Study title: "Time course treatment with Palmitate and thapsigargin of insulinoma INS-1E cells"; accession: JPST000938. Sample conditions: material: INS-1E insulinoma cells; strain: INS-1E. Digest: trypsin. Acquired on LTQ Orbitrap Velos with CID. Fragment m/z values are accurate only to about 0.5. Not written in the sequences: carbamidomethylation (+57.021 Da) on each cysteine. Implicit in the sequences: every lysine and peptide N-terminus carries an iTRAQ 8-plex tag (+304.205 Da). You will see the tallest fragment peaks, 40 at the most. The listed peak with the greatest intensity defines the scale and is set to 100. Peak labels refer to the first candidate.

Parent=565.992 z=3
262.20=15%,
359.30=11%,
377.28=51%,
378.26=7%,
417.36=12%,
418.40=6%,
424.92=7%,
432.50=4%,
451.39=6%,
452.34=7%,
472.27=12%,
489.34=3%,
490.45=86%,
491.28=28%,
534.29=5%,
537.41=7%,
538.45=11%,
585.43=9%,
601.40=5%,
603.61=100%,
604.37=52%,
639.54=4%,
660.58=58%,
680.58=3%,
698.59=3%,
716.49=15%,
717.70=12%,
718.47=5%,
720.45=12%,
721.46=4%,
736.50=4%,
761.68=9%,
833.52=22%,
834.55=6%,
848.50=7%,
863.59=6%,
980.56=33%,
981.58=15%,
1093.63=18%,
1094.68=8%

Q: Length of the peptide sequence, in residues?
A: 12 residues in total.

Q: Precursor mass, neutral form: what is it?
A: 1694.954 Da. Working: subtract the proton mass 1.00728 from the m/z, then multiply by 3.

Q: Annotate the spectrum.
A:
ion	m/z
y2 +SR	262.20
y3 +D	377.28
y4 +L	490.45
y6 +LL	716.49
y7 +F	863.59
y7++	432.50
b2 +TQ	534.29
b4 +GE	720.45
b5 +L	833.52
b5++	417.36
b6 +F	980.56
b7 +L	1093.63
b9++ +LL	660.58
b11++ +DS	761.68
y4-H2O	472.27
y5-H2O	585.43
b7-H2O++	538.45
b8++ or y5	603.61
y4 isotope	491.28
b4 isotope	721.46
b5 isotope	834.55
b6 isotope	981.58
b7 isotope	1094.68

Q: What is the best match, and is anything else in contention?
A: TQGELFLLLDSR (prob. 0.99)

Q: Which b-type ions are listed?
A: b2, b4, b5, b6, b7, b9 and b11.

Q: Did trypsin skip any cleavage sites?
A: No, none.

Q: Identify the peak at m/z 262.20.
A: Ion y2 is the peak at m/z 262.20: the last 2 residues (SR), charge 1+.

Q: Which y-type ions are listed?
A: y2, y3, y4, y6 and y7.